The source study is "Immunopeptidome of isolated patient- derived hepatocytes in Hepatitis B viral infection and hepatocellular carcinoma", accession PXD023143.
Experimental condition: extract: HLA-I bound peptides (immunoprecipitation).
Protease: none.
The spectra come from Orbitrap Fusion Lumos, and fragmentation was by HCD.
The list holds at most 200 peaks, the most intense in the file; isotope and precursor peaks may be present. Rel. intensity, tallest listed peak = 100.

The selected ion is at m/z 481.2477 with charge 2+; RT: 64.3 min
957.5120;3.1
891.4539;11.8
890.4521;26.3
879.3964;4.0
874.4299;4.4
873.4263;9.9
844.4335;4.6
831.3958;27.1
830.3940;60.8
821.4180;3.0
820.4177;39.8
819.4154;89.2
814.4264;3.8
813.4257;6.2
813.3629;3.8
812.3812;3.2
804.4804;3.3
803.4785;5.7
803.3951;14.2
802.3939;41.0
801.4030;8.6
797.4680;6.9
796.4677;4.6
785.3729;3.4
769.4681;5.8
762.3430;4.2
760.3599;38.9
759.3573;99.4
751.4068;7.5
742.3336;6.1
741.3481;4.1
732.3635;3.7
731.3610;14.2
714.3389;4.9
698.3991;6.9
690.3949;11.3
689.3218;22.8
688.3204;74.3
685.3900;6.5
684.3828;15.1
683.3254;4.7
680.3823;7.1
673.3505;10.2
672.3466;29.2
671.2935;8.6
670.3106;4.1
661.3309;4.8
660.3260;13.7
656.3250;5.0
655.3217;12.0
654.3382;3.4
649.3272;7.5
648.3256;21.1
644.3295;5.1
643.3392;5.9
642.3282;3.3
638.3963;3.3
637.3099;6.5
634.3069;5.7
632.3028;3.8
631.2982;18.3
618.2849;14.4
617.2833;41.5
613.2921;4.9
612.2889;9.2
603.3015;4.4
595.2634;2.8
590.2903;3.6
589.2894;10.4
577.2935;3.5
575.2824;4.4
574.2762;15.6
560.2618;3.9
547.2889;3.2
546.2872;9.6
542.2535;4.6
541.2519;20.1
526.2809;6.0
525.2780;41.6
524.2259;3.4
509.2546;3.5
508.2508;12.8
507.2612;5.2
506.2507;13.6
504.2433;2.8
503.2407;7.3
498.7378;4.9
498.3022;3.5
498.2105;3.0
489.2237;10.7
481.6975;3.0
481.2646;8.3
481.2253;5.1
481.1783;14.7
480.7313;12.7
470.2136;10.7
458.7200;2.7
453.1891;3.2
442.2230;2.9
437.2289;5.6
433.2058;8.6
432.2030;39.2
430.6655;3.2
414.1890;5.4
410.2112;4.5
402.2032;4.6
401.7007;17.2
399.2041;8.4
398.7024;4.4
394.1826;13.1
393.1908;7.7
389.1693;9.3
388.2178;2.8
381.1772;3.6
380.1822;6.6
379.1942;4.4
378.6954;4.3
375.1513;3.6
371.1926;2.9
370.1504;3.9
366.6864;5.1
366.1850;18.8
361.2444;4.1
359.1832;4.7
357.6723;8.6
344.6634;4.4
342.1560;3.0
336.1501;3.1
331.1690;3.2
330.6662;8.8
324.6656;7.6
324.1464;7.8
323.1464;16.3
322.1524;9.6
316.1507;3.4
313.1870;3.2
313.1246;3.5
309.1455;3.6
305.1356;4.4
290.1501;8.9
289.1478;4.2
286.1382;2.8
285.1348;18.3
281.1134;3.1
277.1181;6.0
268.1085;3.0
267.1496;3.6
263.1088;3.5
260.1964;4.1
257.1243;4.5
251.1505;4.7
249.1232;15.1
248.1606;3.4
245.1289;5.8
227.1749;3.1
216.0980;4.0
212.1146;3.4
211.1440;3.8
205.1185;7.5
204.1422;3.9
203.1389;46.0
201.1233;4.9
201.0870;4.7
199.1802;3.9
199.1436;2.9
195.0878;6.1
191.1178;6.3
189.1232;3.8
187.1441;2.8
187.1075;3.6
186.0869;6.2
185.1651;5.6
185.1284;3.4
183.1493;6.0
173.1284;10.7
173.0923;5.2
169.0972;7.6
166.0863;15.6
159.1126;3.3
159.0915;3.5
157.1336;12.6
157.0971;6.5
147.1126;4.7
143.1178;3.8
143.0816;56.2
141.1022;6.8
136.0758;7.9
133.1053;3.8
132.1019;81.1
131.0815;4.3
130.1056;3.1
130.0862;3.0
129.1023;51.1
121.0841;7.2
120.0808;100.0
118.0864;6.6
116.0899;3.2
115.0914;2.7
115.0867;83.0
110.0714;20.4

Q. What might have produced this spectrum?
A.
  AAFFHGQAL (confidence 0.99)

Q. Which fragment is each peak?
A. 120.08 imm. F; 759.36 b7; 819.42 y7; 115.09 a2; 132.10 y1; 830.39 b8; 143.08 b2; 203.14 y2; 525.28 y5; 802.39 y7-17; 820.42 y7 M+1; 432.20 int. FFH; 760.36 b7 M+1; 672.35 y6; 831.40 b8 M+1; 890.45 y8; 110.07 imm. H; 631.30 b6; 285.13 int. FH; 401.70 y7-17^2; 323.15 int. HGQ; 574.28 b5; 803.40 y7-17 M+1; 731.36 a7; 394.18 int. HGQA; 508.25 y5-17; 655.32 y6-17; 891.45 y8 M+1; 489.22 int. FFHG; 470.21 int. FHGQ; 673.35 y6 M+1; 873.43 y8-17; 290.15 b3; 433.21 int. FFH M+1; 324.15 int. HGQ M+1; 503.24 int. AFFH; 121.08 imm. F M+1; 380.18 b7^2; 186.09 int. GQ; 742.33 b7-17; 195.09 int. HG; 526.28 y5 M+1; 656.33 y6-17 M+1; 402.20 y7-17^2 M+1; 257.12 int. GQA; 410.21 y7^2; 575.28 b5 M+1; 874.43 y8-17 M+1; 603.30 a6; 741.35 b7-18; 204.14 y2 M+1; 632.30 b6 M+1; 813.36 b8-17; 133.11 y1 M+1; 732.36 a7 M+1; 509.25 y5-17 M+1; 185.13 y2-18; 316.15 b6^2; 116.09 a2 M+1; 812.38 b8-18; 313.19 y3-18; 821.42 y7 M+2; 342.16 int. FHG; 371.19 y4-17; 388.22 y4; 286.14 int. FH M+1; 504.24 int. AFFH M+1

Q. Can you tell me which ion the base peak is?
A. mz=120.0808; ion=imm. F; description=the immonium ion of phenylalanine

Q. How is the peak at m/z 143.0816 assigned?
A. m/z 143.0816 is due to b2, that is, the first 2 residues (AA), charge 1+.